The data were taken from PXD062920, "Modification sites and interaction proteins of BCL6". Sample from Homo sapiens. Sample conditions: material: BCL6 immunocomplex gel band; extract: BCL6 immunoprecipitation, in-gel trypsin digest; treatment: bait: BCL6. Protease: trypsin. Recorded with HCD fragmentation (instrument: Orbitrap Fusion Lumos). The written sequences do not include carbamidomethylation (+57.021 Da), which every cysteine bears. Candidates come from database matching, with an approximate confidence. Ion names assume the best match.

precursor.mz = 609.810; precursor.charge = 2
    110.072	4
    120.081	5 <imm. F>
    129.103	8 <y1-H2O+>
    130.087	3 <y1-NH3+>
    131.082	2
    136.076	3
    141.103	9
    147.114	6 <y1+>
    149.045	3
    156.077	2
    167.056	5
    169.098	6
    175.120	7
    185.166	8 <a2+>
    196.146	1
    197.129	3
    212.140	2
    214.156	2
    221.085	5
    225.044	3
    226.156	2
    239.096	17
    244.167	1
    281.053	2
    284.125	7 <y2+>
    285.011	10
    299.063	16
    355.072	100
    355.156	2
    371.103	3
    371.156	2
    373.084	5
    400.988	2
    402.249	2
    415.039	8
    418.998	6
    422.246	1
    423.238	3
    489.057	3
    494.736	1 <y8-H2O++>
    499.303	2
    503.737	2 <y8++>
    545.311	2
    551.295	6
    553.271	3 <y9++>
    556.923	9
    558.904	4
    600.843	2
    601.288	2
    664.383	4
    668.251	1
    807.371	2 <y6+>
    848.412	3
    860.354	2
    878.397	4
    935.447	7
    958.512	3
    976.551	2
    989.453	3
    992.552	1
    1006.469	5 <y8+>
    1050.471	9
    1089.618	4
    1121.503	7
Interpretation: LVQAFQFTDK with a sodium ion in place of a proton (+21.982 Da) (unlocalised) (prob. 40%) or something unlisted (prob. 60%)
Observed mass: 1217.605 Da